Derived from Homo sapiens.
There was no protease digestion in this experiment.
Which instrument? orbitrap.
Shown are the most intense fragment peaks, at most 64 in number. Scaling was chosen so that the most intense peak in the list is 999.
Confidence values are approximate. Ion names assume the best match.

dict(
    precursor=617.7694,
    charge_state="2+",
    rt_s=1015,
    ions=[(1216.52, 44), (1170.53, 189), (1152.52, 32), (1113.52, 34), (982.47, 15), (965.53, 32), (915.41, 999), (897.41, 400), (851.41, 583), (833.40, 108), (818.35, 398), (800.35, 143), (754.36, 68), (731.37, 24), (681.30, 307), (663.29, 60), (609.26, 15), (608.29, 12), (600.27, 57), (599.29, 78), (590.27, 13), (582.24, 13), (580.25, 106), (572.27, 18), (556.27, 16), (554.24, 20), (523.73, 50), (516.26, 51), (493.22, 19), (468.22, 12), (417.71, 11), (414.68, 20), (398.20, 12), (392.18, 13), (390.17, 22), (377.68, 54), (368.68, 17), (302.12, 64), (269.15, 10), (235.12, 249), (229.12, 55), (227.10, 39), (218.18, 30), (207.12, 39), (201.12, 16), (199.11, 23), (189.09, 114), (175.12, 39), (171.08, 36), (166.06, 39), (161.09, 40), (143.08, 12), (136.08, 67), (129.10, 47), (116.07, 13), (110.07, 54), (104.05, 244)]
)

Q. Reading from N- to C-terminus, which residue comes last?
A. The residue is arginine (R).

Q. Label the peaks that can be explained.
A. y1 +R at 175.12, y4 +GM(+15.99)N at 493.22, y5 +S at 580.25, y6 +T at 681.30, y7 +H at 818.35, y8 +P at 915.41, y9++ +M at 523.73, b2 +ST at 189.09, b5 +MPH at 554.24, y5-CH4SO at 516.26, y6-H2O at 663.29, y7-CH4SO at 754.36, y7-H2O at 800.35, y8-CH4SO at 851.41, y8-H2O at 897.41, b2-H2O at 171.08, b3-H2O at 302.12, a2 at 161.09, p-NH3++ at 609.26, internal PH-CO at 207.12, internal PH at 235.12, immonium M at 104.05, immonium H at 110.07

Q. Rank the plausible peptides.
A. STMPHTSGM(+15.99)NR
Probability correct: 99%

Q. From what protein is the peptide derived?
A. Forkhead box protein O1 (FOXO1, Q12778), residues 544 to 554.

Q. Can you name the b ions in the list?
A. b2 and b5.

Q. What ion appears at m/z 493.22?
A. The signal at m/z 493.22 is annotated y4: the last 4 residues (GMNR), charge 1+.